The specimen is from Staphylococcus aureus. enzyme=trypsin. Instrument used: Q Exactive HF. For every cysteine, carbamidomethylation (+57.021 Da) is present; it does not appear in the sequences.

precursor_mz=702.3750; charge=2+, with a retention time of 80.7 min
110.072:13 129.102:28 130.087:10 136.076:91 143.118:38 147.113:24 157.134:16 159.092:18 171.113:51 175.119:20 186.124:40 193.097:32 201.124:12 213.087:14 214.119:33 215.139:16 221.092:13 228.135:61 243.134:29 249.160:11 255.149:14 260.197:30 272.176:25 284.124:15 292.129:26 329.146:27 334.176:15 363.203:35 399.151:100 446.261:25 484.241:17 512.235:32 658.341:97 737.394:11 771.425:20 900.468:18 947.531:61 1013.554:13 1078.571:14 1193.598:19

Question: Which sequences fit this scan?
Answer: VAGYIEIPDADIK [99%]

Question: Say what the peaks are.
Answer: 129.10 = y1-H2O+, 130.09 = y1-NH3+, 136.08 = imm Y, 143.12 = a2+, 147.11 = y1+, 171.11 = b2+, 193.10 = internal GY-CO, 213.09 = internal PD, 215.14 = internal IE-CO, 221.09 = internal GY, 228.14 = b3+, 243.13 = internal IE, 260.20 = y2+, 284.12 = internal PDA, 292.13 = internal AGY, 334.18 = internal GYI, 399.15 = internal PDAD, 446.26 = y4+, 512.24 = internal PDADI, 658.34 = y6+, 771.43 = y7+, 900.47 = y8+, 1013.55 = y9+